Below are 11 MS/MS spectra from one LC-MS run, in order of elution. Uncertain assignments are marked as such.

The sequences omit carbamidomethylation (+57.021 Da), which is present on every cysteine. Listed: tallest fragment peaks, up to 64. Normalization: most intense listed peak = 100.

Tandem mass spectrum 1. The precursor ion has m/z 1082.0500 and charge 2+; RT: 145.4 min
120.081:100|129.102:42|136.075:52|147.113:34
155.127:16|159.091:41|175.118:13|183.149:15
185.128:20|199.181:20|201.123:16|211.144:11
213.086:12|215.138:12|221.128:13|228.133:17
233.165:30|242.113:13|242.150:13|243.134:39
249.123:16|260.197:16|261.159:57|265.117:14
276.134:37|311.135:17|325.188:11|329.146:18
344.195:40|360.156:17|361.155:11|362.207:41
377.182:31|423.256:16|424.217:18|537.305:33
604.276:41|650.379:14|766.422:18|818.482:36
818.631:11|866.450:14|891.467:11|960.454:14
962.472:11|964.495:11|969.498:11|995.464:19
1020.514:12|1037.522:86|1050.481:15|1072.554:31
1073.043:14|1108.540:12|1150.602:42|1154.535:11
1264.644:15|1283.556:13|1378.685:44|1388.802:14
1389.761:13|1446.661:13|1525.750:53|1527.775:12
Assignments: y1 +K at 147.113 | y2 +I at 260.197 | y3 +Y at 423.256 | y4 +N at 537.305 | y5 +I at 650.379 | y7 +TD at 866.450 | y9 +GN at 1037.522 | y10 +L at 1150.602 | y11 +N at 1264.644 | y12 +N at 1378.685 | y13 +F at 1525.750 | b2 +LF at 261.159 | b3 +T at 362.207 | y1-18 at 129.102 | y8-18 at 962.472 | y9-17 at 1020.514 | b3-18 at 344.195 | b8-17 at 995.464 | b9-17 at 1108.540 | a2 at 233.165 | precursor-18^2 at 1072.554 | precursor-17^2 at 1073.043 | int FT-28 at 221.128 | int NL at 228.133 | int FT at 249.123 | int FQ at 276.134 | int TFQ at 377.182 | immonium F at 120.081 | immonium Y at 136.075
Best match: LFTFQFNNLGNTDINYIK picked at isotope +1
Confidence: 0.90
Alternatives: none found
Calculated monoisotopic mass: 2161.0844 Da; Organism: Homo sapiens

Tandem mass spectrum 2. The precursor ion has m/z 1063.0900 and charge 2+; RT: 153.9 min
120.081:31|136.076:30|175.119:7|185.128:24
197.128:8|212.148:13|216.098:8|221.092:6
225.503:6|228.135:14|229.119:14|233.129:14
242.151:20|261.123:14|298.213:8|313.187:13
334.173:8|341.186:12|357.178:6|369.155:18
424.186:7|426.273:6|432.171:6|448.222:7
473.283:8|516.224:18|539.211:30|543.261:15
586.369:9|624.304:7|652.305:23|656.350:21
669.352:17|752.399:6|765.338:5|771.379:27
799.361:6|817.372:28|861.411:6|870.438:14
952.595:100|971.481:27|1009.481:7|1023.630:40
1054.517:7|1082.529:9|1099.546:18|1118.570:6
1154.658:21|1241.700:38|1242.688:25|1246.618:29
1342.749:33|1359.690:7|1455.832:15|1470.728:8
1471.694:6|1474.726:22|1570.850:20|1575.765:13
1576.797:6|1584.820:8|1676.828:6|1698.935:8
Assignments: y1 +R at 175.119 | y4 +QAV at 473.283 | y5 +I at 586.369 | y9 at 952.595 | y10 +A at 1023.630 | y11 +M at 1154.658 | y12 +S at 1241.700 | y13 +T at 1342.749 | y14 +L at 1455.832 | y15 +D at 1570.850 | y16 +Q at 1698.935 | b2 +LA at 185.128 | b3 +L at 298.213 | b4 +Q at 426.273 | b6 +QD at 669.352 | int ALQ at 313.187 | int QDL at 357.178
Best match: LALQQDLTSMAPGLVIQAVR picked at isotope +1
Confidence: 0.90
Alternatives: none found
Calculated monoisotopic mass: 2123.1773 Da; Organism: Homo sapiens

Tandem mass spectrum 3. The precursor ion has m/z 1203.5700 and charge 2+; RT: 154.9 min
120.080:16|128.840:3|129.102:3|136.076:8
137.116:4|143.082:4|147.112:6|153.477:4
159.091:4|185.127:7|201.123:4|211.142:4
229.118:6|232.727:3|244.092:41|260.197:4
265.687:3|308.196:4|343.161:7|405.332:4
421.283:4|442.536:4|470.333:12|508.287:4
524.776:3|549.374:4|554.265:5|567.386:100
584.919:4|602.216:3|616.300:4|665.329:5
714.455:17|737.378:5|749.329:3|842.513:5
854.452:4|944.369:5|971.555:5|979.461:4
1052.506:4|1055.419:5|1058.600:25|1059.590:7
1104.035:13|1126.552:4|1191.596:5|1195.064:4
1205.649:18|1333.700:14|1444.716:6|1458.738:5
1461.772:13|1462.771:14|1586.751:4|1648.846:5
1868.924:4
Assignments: y1 +K at 147.112 | y2 +L at 260.197 | y4 +PL at 470.333 | y5 +P at 567.386 | y6 +F at 714.455 | y7 +Q at 842.513 | y8 +E at 971.555 | y9 +S at 1058.600 | y10 +F at 1205.649 | y11 +Q at 1333.700 | y12 +Q at 1461.772 | b2 +DQ at 244.092 | b3 +V at 343.161 | b8 at 944.369 | y1-18 at 129.102 | int PL at 211.142 | int PPL at 308.196 | int PPLL at 421.283 | immonium F at 120.080 | immonium W at 159.091 | y12 13C at 1462.771
Best match: DQVGEDNWQQFSEQFPPLLK picked at isotope +1
Confidence: 0.50
Alternatives: DQVGEDNWQ(+0.98)QFSEQFPPLLK (confidence 0.35)
The 1 Da shift has two readings: isotope or deamidation.
Organism: Homo sapiens

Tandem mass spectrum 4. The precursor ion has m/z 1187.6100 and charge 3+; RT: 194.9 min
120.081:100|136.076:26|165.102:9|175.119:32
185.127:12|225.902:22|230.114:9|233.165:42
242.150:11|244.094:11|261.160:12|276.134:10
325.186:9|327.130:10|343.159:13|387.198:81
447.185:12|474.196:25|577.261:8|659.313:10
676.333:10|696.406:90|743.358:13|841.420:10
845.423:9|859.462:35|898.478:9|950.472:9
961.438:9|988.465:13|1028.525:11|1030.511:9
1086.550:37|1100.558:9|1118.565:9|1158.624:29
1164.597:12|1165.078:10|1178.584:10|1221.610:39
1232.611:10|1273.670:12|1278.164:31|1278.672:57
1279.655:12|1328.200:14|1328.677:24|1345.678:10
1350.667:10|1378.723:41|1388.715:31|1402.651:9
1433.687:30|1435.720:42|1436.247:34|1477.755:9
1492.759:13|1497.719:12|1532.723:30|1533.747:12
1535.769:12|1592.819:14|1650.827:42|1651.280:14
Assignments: y1 +R at 175.119 | y3 +PD at 387.198 | y6 +PLV at 696.406 | y7 +Y at 859.462 | y9 +WL at 1158.624 | y10 +D at 1273.670 | y11 +C at 1433.687 | y18^2 at 1086.550 | y19^2 +R at 1164.597 | y20^2 +N at 1221.610 | y21^2 +L at 1278.164 | y24^2 +DTV at 1435.720 | y26^2 +SL at 1535.769 | y27^2 +N at 1592.819 | b2 +FL at 261.160 | b5 +DNS at 577.261 | b10 at 1118.565 | b11 +N at 1232.611 | b12 +R at 1388.715 | b9-17 at 988.465 | b10-18 at 1100.558 | a2 at 233.165 | int LQ at 242.150 | int LDN at 343.159 | immonium F at 120.081 | immonium Y at 136.076 | y21^2 13C at 1278.672
Best match: FLDNSLDTVLNRPPGFLQVCDWLYPLVPDR picked at isotope +1
Confidence: 0.85
Alternatives: none found
Calculated monoisotopic mass: 3558.7970 Da; Organism: Homo sapiens

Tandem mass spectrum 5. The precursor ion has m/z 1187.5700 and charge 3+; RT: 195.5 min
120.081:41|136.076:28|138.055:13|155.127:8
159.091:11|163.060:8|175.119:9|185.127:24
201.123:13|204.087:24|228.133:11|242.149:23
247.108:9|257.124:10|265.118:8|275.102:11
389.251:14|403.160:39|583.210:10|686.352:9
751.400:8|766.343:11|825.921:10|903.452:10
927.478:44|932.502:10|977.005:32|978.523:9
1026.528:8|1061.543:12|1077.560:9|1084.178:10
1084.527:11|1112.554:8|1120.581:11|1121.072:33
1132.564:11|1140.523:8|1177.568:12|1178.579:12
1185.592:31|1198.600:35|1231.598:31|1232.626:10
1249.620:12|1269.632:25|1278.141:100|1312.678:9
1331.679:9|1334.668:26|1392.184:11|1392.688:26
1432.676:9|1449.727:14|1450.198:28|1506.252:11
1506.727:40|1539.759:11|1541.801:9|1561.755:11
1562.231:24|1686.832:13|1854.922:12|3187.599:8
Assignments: y1 +R at 175.119 | y3 +TL at 389.251 | y8 at 932.502 | y9 +E at 1061.543 | y10 +H at 1198.600 | y15^2 at 927.478 | y16^2 +V at 977.005 | y17^2 +V at 1026.528 | y19^2 +ST at 1120.581 | y21^2 +EE at 1249.620 | y22^2 +G at 1278.141 | y23^2 +I at 1334.668 | y24^2 +D at 1392.184 | y14-17^2 at 825.921 | y22-17^2 at 1269.632 | y27-17^2 at 1561.755 | b2-18 at 275.102 | b3-18 at 403.160 | a2 at 265.118 | int AI at 185.127 | int TV at 201.123 | int QQ at 257.124 | immonium Y at 136.076 | immonium W at 159.091 | y24^2 13C at 1392.688
Best match: EYQQNNDIGEESTVVWQDLIHETEEAITLR picked at isotope +1
Confidence: 0.60
Alternatives: EYQQN(+0.98)NDIGEESTVVWQDLIHETEEAITLR (confidence 0.15); EYQQNN(+0.98)DIGEESTVVWQDLIHETEEAITLR (confidence 0.10)
Organism: Homo sapiens

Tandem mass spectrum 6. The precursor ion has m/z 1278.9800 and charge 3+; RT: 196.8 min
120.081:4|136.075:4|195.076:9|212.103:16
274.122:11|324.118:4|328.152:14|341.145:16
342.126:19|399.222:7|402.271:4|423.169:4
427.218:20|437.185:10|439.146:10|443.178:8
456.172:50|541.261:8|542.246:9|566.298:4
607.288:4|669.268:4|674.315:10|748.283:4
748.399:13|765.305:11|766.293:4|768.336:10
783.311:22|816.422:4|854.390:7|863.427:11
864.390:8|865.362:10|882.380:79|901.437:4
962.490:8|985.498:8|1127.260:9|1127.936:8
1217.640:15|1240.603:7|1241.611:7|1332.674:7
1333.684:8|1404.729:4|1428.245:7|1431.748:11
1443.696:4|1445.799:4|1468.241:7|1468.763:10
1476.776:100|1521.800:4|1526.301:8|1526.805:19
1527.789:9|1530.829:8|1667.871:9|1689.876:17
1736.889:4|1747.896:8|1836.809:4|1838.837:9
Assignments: y4 at 402.271 | y7 +CSV at 748.399 | y8 +D at 863.427 | y9 +V at 962.490 | y12 +AAL at 1217.640 | y13 +D at 1332.674 | y14 +V at 1431.748 | y15 +V at 1530.829 | y16 +H at 1667.871 | y28^2 at 1428.245 | y29^2 +P at 1476.776 | y30^2 +V at 1526.301 | y33^2 +PTE at 1689.876 | b2 +NP at 212.103 | b3 +E at 341.145 | b4 +D at 456.172 | b7 +PTE at 783.311 | b8 +V at 882.380 | y29-17^2 at 1468.241 | b2-17 at 195.076 | b3-17 at 324.118 | b4-17 at 439.146 | b7-18 at 765.305 | b7-17 at 766.293 | b8-17 at 865.362 | a8 at 854.390 | int PED at 342.126 | int ALVD at 399.222 | int PTEV at 427.218 | int EDPT at 443.178 | int PEDPTE at 669.268 | immonium F at 120.081 | y13 13C at 1333.684 | y30^2 13C at 1526.805
Best match: NPEDPTEVPGGFLSDLNLASLHVVDAALVDCSVALAK picked at isotope +1
Confidence: 0.90
Alternatives: none found
Calculated monoisotopic mass: 3832.9193 Da; Organism: Homo sapiens

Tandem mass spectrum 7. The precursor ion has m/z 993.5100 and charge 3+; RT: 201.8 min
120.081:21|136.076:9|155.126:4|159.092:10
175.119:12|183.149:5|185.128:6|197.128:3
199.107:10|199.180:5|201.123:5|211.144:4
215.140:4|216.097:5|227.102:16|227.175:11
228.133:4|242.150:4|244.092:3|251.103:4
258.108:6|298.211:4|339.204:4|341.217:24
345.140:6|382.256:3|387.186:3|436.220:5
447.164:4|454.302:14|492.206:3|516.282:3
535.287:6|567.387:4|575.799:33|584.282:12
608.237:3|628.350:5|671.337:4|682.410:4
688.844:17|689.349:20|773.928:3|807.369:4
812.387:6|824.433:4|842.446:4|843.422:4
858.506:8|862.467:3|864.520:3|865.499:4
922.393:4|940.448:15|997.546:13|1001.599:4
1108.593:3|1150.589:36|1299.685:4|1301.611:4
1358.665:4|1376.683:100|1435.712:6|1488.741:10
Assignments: y1 +R at 175.119 | y4 +FFD at 584.282 | y6 +LD at 812.387 | y7 +Q at 940.448 | y9 +PL at 1150.589 | y9^2 at 575.799 | y11 +PE at 1376.683 | y11^2 at 688.844 | b2 +IL at 227.175 | b3 +N at 341.217 | b4 +I at 454.302 | b5 +L at 567.387 | b6 +D at 682.410 | b9 +SID at 997.546 | b13 at 1488.741 | y11-18 at 1358.665 | b8-18 at 864.520 | b8-17 at 865.499 | a2 at 199.180 | int IP-28 at 183.149 | int PE-28 at 199.107 | int SI at 201.123 | int IP at 211.144 | int SQ at 216.097 | int PE at 227.102 | int LN at 228.133 | int LQ at 242.150 | int QE at 258.108 | int PLQ at 339.204 | int SQE at 345.140 | int FSQE at 492.206 | immonium F at 120.081 | y11^2 13C at 689.349
Best match: ILNILDSIDFSQEIPEPLQLDFFDR picked at isotope +1
Confidence: 0.90
Alternatives: none found
Calculated monoisotopic mass: 2976.5121 Da; Organism: Homo sapiens

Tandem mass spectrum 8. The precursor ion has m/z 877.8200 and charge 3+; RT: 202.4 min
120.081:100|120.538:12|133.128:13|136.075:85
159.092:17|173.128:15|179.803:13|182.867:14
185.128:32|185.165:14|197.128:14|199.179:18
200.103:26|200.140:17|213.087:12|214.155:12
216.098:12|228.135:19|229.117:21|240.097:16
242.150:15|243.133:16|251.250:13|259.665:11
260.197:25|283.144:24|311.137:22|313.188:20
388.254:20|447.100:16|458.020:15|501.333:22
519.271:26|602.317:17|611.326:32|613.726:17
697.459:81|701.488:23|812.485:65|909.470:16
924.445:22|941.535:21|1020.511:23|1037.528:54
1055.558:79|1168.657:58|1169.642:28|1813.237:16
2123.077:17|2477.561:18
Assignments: y2 +LK at 260.197 | y3 +Q at 388.254 | y4 +L at 501.333 | y6 +PV at 697.459 | y7 +D at 812.485 | y8 +E at 941.535 | y9 +N at 1055.558 | y10 +L at 1168.657 | b2 +FY at 311.137 | b8 at 924.445 | b9 +L at 1037.528 | b9-17 at 1020.511 | a2 at 283.144 | int LA at 185.128 | int PV at 197.128 | int AQ at 200.103 | int LN-28 at 200.140 | int DP at 213.087 | int QL-28 at 214.155 | int LN at 228.135 | int QL at 242.150 | int LAQ at 313.188 | immonium F at 120.081 | immonium Y at 136.075
Best match: FYTENGVLLLAQLLNEDPVLQLK picked at isotope +1
Confidence: 0.90
Alternatives: none found
Calculated monoisotopic mass: 2629.4367 Da; Organism: Homo sapiens

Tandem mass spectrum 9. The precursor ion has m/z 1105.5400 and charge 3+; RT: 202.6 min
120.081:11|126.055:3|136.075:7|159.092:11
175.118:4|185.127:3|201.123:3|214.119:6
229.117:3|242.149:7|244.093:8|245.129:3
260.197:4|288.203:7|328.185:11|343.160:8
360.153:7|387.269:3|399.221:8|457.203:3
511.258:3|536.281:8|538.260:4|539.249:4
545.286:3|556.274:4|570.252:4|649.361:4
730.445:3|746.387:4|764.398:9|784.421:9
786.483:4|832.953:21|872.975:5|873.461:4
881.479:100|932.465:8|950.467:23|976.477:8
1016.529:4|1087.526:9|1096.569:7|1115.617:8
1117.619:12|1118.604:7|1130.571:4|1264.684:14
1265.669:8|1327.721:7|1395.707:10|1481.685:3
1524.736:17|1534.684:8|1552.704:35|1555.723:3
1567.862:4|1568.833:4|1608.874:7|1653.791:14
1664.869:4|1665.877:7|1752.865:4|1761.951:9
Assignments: y2 +LK at 260.197 | y6 at 786.483 | y8 +DD at 1016.529 | y9 +V at 1115.617 | y13 at 1567.862 | y13^2 at 784.421 | y14 +P at 1664.869 | y14^2 at 832.953 | y15 +P at 1761.951 | y15^2 at 881.479 | b5 at 536.281 | b6 +L at 649.361 | b7 +D at 764.398 | b8 +W at 950.467 | b13 at 1481.685 | b14 +A at 1552.704 | y15-17^2 at 872.975 | b7-18 at 746.387 | b8-18 at 932.465 | b14-18 at 1534.684 | int LD-28 at 201.123 | int LD at 229.117 | int QI at 242.149 | int DGA at 244.093 | int PF at 245.129 | int VLD at 328.185 | int PFD at 360.153 | immonium F at 120.081 | immonium W at 159.092 | y14 13C at 1665.877
Best match: EGIHVLDWPFDDGAPPPNQIVDDWLNLLK picked at isotope +1
Confidence: 0.90
Alternatives: none found
Calculated monoisotopic mass: 3312.6455 Da; Organism: Homo sapiens

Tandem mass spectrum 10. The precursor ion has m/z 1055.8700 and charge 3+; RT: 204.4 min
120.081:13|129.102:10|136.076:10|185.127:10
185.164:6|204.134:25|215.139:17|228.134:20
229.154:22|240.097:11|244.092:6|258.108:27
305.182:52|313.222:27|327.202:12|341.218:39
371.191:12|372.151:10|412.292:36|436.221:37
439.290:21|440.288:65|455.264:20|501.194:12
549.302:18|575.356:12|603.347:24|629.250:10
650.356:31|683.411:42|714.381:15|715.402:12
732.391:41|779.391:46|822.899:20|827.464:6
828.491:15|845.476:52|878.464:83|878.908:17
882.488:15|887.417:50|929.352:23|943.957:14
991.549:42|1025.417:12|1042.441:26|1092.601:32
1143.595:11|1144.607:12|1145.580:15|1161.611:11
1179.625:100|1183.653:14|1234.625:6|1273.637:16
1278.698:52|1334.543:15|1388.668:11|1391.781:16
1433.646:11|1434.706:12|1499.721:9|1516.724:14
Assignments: y2 +GK at 204.134 | y3 +T at 305.182 | y4 +M at 436.221 | y5 +L at 549.302 | y6 +T at 650.356 | y7 +E at 779.391 | y8 +V at 878.464 | y9 +L at 991.549 | y10 +T at 1092.601 | y11 +S at 1179.625 | y12 +V at 1278.698 | y13 +L at 1391.781 | b3 +GLG at 228.134 | b4 +L at 341.218 | b5 +V at 440.288 | b6 +Y at 603.347 | b7 +E at 732.391 | b8 +L at 845.476 | b11 +GNE at 1145.580 | b12 +Q at 1273.637 | b13 +D at 1388.668 | b14 +Q at 1516.724 | y1-18 at 129.102 | y11-18 at 1161.611 | b7-18 at 714.381 | b8-18 at 827.464 | a4 at 313.222 | a5 at 412.292 | a6 at 575.356 | int TL at 215.139 | int EQ-18 at 240.097 | int NE at 244.092 | int EQ at 258.108 | int QEL at 371.191 | int NEQ at 372.151 | int EQDQ at 501.194 | immonium Y at 136.076
Best match: GLGLVYELGNEQDQQELVSTLVETLMTGK picked at isotope +1
Confidence: 0.90
Alternatives: none found
Calculated monoisotopic mass: 3163.5959 Da; Organism: Homo sapiens

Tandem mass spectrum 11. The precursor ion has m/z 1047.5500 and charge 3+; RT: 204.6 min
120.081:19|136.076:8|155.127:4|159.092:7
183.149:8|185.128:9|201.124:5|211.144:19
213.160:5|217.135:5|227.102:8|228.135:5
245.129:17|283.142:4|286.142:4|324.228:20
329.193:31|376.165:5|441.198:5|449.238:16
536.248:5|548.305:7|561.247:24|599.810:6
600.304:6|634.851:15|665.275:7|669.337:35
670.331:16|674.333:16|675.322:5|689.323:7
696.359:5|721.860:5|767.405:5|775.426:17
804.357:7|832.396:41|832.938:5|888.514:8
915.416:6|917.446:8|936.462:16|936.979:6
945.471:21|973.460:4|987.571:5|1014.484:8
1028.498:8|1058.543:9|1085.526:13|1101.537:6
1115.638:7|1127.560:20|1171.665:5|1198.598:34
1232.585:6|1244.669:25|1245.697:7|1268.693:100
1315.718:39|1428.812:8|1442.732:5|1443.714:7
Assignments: y3 +GPR at 329.193 | y6 +PQD at 669.337 | y7 +Y at 832.396 | y8 +L at 945.471 | y9 +L at 1058.543 | y10 +L at 1171.665 | y11 +P at 1268.693 | y11^2 at 634.851 | b2 +IP at 211.144 | b9 at 1028.498 | b10 +V at 1127.560 | b11 +A at 1198.598 | b13 +PF at 1442.732 | y14-17^2 at 775.426 | a2 at 183.149 | int PF-28 at 217.135 | int PE at 227.102 | int NI at 228.135 | int PF at 245.129 | int IPL at 324.228 | int PFMAN at 561.247 | int PFMANI at 674.333 | immonium F at 120.081 | immonium Y at 136.076
Best match: IPELDMTEVVAPFMANIPLLLYPQDGPR picked at isotope +1
Confidence: 0.90
Alternatives: none found
Calculated monoisotopic mass: 3138.6134 Da; Organism: Homo sapiens

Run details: The sample originates from Homo sapiens. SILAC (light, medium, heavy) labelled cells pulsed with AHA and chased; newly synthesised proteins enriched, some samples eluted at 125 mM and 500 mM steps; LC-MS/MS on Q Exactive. Sample conditions: material: cells. Proteins were subjected to digestion with trypsin. MS2 fragmentation method: HCD.